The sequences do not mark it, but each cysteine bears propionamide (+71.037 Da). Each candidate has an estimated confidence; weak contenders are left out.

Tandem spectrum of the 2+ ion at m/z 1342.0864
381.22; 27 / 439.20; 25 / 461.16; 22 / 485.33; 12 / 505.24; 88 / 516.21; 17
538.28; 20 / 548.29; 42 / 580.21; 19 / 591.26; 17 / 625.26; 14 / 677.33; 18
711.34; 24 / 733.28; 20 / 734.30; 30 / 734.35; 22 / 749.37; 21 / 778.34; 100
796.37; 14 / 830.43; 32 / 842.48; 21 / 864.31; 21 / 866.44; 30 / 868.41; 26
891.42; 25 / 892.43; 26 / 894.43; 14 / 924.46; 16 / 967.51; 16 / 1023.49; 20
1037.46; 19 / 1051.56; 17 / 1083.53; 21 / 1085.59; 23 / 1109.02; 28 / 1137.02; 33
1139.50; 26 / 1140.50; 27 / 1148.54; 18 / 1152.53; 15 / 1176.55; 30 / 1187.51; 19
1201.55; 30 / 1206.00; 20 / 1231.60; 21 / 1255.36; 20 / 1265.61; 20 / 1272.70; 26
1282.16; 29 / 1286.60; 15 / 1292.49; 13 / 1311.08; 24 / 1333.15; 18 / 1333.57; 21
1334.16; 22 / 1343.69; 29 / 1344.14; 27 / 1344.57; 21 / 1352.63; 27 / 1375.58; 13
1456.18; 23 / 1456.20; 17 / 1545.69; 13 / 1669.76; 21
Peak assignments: 505.24 (y(4)), 778.34 (y(7) +GTD), 1139.50 (y(10) +PYT), 1286.60 (y(11) +F), 625.26 (b(5)), 894.43 (b(8) +GLV), 1023.49 (b(9) +E), 1152.53 (b(10) +E), 461.16 (b(4)-NH3), 866.44 (a(8)), 1333.57 (precursor-NH3 2+), 1140.50 (y(10) 13C)
Potential peptides:
1. YAQDFGLVEEACFPYTGTDSPCK [0.90]
Elemental formula: C119H171N27O40S2 | Precursor error: -1.3 ppm | Matched intensity: 25% | Bonds covered: 8 of 22 | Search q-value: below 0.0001 | Protein match: Dipeptidyl peptidase 1 (CTSC, P53634) | Species: Homo sapiens | Observed mass: 2682.158 Da

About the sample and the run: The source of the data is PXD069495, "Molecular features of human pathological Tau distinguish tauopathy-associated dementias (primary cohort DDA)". Species: Homo sapiens. Protein digestion was performed with trypsin. Acquired on timsTOF Pro.